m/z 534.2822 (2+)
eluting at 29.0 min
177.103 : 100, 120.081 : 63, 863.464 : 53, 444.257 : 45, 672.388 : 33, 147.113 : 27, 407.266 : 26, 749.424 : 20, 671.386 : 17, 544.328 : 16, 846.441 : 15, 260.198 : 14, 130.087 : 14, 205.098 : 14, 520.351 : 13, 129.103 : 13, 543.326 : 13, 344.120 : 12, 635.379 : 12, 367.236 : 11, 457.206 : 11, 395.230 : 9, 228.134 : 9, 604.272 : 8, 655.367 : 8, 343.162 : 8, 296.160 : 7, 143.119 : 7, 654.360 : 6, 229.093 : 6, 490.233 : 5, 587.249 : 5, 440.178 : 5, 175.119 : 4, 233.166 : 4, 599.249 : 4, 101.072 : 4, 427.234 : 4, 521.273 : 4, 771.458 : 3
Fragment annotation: y(1) at 147.113; y(2) at 260.198; y(3) at 407.266; y(4) at 520.351; y(5) at 635.379; y(6) at 749.424; y(7) at 863.464; b(2) at 205.098; y(1)-18 at 129.103; y(1)-17 at 130.087; y(7)-17 at 846.441; a(2) at 177.103; int NN at 229.093; int NDI at 343.162; int NND at 344.120; int NNDI at 457.206; int NDIF at 490.233; F immonium at 120.081
Leading candidate: GFNNDIFIK 99%
Mass error: +4.8 ppm
Share of listed intensity explained: 66%
Cleavages seen: 7 of 8
Protein: ADP-ribosylglycohydrolase (DraG) homolog (MMP0622, Q6LZK5)

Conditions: Organisms in this study: Nitratidesulfovibrio vulgaris str. Hildenborough and Methanococcus maripaludis S2. Sample details: treatment: monoculture; material: whole cells; medium: CCMA medium, anaerobic, 37 °C; time: stationary phase. The proteins were cleaved with trypsin. MS2 spectra: HCD, acquired on Orbitrap Exploris 480.